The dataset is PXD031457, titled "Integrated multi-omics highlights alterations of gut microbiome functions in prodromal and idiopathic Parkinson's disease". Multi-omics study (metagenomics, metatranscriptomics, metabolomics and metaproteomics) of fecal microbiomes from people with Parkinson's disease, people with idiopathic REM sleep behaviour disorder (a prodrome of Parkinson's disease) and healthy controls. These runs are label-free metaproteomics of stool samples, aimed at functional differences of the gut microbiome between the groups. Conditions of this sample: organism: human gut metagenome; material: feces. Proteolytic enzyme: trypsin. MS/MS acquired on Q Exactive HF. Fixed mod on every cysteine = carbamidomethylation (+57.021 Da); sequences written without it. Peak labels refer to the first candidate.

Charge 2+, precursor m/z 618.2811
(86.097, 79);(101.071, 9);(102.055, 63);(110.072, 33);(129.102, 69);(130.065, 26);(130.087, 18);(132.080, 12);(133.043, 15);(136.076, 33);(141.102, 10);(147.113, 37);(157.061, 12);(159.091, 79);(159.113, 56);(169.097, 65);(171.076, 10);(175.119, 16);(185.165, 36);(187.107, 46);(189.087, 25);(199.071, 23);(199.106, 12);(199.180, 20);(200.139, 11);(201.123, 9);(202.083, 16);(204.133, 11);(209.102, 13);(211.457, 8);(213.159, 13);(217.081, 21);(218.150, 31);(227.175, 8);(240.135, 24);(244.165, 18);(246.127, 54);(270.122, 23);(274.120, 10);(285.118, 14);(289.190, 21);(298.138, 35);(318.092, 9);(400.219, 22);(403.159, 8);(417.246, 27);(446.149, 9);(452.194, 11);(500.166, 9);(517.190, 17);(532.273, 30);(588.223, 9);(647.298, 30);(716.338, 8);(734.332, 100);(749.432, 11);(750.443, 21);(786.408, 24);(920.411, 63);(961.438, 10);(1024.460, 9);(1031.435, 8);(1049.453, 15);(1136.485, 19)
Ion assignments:
mz,ion
147.113,y1 +K
218.150,y2 +A
289.190,y3 +A
417.246,y4 +Q
532.273,y5 +D
647.298,y6 +D
734.332,y7 +S
920.411,y8 +W
1049.453,y9 +E
1136.485,y10 +S
187.107,b2 +VS
129.102,y1-H2O
130.087,y1-NH3
200.139,y2-H2O
201.123,y2-NH3
400.219,y4-NH3
452.194,y8-NH3²⁺
1031.435,y9-H2O
169.097,b2-H2O
298.138,b3-H2O
159.113,a2
189.087,internal-SE-CO
199.071,internal-SE-H2O
217.081,internal-SE
274.120,internal-WS
318.092,internal-SDD
403.159,internal-SEW
446.149,internal-SDDQ
101.071,Q immonium
102.055,E immonium
159.091,W immonium
Sequences that fit:
  VSEWSDDQAAK	almost certain, 99%
Modified residues: none
Error: +0.9 ppm
Explained intensity: 61%
Bonds covered: 10 of 10
Residues whose order the peaks leave open: none